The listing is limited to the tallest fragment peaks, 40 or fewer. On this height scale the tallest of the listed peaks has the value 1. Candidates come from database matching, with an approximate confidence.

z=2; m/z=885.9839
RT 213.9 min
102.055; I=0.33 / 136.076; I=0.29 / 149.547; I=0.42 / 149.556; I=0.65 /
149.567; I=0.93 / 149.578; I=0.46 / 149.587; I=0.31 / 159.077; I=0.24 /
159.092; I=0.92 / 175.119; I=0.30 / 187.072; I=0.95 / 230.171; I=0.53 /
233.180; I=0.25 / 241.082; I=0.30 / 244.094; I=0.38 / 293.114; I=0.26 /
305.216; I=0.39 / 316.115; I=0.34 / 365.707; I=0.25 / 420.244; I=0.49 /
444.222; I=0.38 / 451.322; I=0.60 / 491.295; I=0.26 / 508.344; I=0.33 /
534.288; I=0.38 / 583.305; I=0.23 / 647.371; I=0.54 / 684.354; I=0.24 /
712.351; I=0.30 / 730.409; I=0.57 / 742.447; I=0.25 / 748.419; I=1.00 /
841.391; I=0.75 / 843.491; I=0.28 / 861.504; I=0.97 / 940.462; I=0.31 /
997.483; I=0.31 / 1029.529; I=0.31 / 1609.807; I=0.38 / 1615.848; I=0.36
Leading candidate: (+304.21)-SYETMLSFGK(+304.21)
Estimated confidence: 0.90
Molecular formula: C68[13C]14H129N13[15N]4O23S | Mass error: +0.8 ppm | Intensity explained: 15% | Bond coverage: 4 of 9 | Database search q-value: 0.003 | From protein: Receptor expression-enhancing protein 4 (Reep4, Q8K072) | Residues: 114-123 | Observed mass: 1769.953 Da | Residues whose order the peaks leave open: S1-E3, T4-L6, S7-F8
Assignments:
102.055; I=0.33 imm(E) / 136.076; I=0.29 imm(Y) / 149.547; I=0.42 ? / 149.556; I=0.65 ? /
149.567; I=0.93 ? / 149.578; I=0.46 ? / 149.587; I=0.31 ? / 159.077; I=0.24 ? /
159.092; I=0.92 ? / 175.119; I=0.30 ? / 187.072; I=0.95 ? / 230.171; I=0.53 ? /
233.180; I=0.25 ? / 241.082; I=0.30 ? / 244.094; I=0.38 ? / 293.114; I=0.26 ? /
305.216; I=0.39 tag ion / 316.115; I=0.34 ? / 365.707; I=0.25 ? / 420.244; I=0.49 ? /
444.222; I=0.38 ? / 451.322; I=0.60 y1 / 491.295; I=0.26 ? / 508.344; I=0.33 y2 /
534.288; I=0.38 ? / 583.305; I=0.23 ? / 647.371; I=0.54 ? / 684.354; I=0.24 b3 /
712.351; I=0.30 ? / 730.409; I=0.57 ? / 742.447; I=0.25 y4 / 748.419; I=1.00 ? /
841.391; I=0.75 ? / 843.491; I=0.28 ? / 861.504; I=0.97 ? / 940.462; I=0.31 ? /
997.483; I=0.31 ? / 1029.529; I=0.31 b6 / 1609.807; I=0.38 ? / 1615.848; I=0.36 ?

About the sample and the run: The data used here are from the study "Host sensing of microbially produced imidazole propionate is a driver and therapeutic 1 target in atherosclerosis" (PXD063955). The sample derives from Mus musculus. Peptides were produced with trypsin as the protease. The fragmentation method was HCD, and the measurements were made on Orbitrap Fusion.